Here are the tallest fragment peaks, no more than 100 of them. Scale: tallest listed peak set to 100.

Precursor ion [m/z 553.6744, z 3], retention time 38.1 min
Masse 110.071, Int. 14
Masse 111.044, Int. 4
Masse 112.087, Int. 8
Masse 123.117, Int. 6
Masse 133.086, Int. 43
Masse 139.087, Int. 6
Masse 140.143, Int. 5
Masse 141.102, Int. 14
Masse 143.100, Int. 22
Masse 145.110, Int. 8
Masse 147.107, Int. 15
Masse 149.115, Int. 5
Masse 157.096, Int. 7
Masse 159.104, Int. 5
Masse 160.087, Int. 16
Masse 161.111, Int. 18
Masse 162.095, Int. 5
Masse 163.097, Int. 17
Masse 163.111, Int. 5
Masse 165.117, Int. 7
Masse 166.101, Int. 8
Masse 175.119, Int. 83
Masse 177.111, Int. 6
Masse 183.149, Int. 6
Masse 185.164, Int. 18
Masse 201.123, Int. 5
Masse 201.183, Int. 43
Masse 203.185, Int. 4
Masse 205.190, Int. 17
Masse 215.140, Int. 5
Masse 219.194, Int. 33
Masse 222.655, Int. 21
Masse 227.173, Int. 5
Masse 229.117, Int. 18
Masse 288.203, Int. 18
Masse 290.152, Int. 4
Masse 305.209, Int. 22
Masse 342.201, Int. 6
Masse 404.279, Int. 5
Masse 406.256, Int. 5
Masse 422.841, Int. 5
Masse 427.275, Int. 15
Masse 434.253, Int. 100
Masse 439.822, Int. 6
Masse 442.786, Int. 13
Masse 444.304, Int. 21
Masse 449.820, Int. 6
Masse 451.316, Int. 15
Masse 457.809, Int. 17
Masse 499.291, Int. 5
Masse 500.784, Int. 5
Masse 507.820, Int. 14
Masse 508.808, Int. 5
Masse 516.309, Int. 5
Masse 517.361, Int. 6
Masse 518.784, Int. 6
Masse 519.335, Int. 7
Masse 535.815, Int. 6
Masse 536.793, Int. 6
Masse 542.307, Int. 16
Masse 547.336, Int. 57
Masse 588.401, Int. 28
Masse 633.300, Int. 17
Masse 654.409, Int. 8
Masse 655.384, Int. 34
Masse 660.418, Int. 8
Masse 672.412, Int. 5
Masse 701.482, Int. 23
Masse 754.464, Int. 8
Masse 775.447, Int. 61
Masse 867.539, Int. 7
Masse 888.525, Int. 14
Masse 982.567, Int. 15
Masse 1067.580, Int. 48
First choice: (+304.21)-EIIDLVLDRIR
Confidence: 0.50
Also possible: (+304.21)-EIIDLVLDRLR (0.50)
Neutral mass: 1658.001 Da
Identified fragments, assuming the first: [(434.253, "b1"), (175.119, "y1"), (775.447, "b4"), (547.336, "b2"), (655.384, "y5-NH3"), (305.209, "intact tag"), (222.655, "y3 2+"), (444.304, "y3"), (288.203, "y2"), (229.117, "int. ID"), (542.307, "y4-NH3"), (427.275, "y3-NH3"), (982.567, "y8-NH3"), (888.525, "b5"), (442.786, "y7 2+"), (654.409, "y5-H2O"), (754.464, "y6-NH3"), (660.418, "b3"), (112.087, "imm R-NH3"), (867.539, "y7-NH3"), (519.335, "a2"), (342.201, "int. IID"), (201.123, "int. ID-CO"), (406.256, "a1"), (672.412, "y5"), (227.173, "int. II")]

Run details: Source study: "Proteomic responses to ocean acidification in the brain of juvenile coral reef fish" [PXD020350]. The sample material stems from Acanthochromis polyacanthus. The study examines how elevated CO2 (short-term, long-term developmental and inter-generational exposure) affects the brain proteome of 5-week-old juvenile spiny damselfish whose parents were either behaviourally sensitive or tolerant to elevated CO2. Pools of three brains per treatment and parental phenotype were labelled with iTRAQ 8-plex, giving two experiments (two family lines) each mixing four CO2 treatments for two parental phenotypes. The sample: material: whole brain; time: juvenile, 5 weeks old; extract: protein, tryptic peptides, SCX fractionated; mixed channels: control and elevated CO2 (short-term, long-term, inter-generational) for sensitive and tolerant parental phenotypes. Digestion of the proteins employed trypsin. Instrument used: Q Exactive HF.